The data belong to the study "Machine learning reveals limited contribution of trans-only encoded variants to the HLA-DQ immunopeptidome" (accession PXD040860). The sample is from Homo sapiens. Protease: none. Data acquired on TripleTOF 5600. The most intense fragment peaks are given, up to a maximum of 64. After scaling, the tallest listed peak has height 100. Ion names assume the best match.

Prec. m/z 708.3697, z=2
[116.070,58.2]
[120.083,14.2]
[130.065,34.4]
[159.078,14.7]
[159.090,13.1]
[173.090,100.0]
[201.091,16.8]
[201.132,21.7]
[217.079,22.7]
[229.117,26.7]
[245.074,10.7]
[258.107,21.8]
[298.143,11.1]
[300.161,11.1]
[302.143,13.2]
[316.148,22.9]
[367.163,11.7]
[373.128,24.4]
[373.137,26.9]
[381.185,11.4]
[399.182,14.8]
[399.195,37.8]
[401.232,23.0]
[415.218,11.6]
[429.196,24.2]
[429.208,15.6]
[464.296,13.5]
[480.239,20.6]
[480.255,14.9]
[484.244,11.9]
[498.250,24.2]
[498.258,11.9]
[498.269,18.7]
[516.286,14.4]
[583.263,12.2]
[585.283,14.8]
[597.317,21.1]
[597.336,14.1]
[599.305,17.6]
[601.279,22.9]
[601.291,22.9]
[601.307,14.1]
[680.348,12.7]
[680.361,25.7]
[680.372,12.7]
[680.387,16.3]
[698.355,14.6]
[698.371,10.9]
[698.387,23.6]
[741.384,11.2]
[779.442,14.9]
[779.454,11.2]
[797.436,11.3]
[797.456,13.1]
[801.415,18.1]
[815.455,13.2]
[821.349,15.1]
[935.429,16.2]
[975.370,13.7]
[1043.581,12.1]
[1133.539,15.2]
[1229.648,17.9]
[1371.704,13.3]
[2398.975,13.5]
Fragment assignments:
116.070: y1 +P
173.090: y2 +G
302.143: y3 +E
601.279: y6 +LDA
801.415: y8 +TV
1229.648: y12
415.218: b4
516.286: b5 +T
815.455: b8 +VTV
1043.581: b10 +LD
583.263: y6-H2O
498.258: b5-H2O
597.317: b6-H2O
698.371: b7-H2O
797.436: b8-H2O
258.107: internal AEG
300.161: internal LDA
373.137: internal DAEG
429.208: internal LDAE
Possible identities:
#1 VSIDTVTVLDAEGP (prob. 99%)
Molecular formula: C61H102N14O24 | Matched intensity: 35% | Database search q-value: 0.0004 | Source protein: Interleukin-21 receptor (IL21R, Q9HBE5) | Position in protein: 374-387 | Taxon: Homo sapiens